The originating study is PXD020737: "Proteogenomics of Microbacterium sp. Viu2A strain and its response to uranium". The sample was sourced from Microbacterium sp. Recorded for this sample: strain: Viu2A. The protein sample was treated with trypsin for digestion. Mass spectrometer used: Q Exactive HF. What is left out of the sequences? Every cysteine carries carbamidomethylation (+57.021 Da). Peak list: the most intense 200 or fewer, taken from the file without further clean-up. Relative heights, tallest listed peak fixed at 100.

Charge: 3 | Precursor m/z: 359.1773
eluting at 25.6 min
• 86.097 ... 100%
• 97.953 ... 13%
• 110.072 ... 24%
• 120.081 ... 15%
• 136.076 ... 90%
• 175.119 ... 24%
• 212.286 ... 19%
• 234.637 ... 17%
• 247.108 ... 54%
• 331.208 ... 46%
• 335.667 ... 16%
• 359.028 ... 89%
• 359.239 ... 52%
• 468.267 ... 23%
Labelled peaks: y1 = 175.119, y3 = 331.208, y4 = 468.267, y4++ = 234.637, y6++ = 335.667, L/I immonium = 86.097, H immonium = 110.072, Y immonium = 136.076
Peptide: EYLSDHGVR
Confidence in the match: confident
Other possibilities: none found
Formula: C46H70N14O16 | Precursor error: +0.6 ppm | Explained intensity: 58% | Cleavages seen: 4 of 8 | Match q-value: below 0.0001 | Order not fixed by the main ion series: E1-L3, S4-D5, G7-V8